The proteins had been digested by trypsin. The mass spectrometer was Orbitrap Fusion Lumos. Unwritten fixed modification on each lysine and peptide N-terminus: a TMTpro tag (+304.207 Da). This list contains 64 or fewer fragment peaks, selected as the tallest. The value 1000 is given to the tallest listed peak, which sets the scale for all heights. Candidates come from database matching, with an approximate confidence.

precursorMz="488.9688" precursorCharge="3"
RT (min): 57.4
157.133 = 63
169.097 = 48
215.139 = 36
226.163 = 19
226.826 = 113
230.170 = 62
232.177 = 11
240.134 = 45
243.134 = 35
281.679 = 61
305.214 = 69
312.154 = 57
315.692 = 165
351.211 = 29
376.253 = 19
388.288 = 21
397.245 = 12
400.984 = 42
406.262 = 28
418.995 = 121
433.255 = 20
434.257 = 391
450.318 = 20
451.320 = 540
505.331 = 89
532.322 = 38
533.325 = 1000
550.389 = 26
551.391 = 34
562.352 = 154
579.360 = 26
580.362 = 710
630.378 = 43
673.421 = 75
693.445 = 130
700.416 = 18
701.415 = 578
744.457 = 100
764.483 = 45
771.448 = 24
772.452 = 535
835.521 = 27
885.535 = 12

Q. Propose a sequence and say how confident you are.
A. EVPAAIQ[+0.9840]K
Estimated confidence: confident, 99%

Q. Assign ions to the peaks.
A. 451.32 is y1+ +K | 226.16 is y1++ | 580.36 is y2+ +Q[+0.9840] | 693.45 is y3+ +I | 764.48 is y4+ +A | 835.52 is y5+ +A | 434.26 is b1+ +E | 533.33 is b2+ +V | 630.38 is b3+ +P | 701.42 is b4+ +A | 772.45 is b5+ +A | 885.54 is b6+ +I | 562.35 is y2-H2O+ | 406.26 is a1+ | 505.33 is a2+ | 673.42 is a4+ | 744.46 is a5+ | 169.10 is int(PA) | 215.14 is int(IQ[+0.9840]-CO) | 240.13 is int(PAA) | 243.13 is int(IQ[+0.9840]) | 305.21 is cleaved tag

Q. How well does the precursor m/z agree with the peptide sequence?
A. From the calculated m/z, 488.9688, an error of +0.1 ppm follows.

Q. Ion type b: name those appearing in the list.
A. b1, b2, b3, b4, b5 and b6.

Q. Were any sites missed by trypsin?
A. Missed cleavages: none.

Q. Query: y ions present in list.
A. y1, y2, y3, y4 and y5.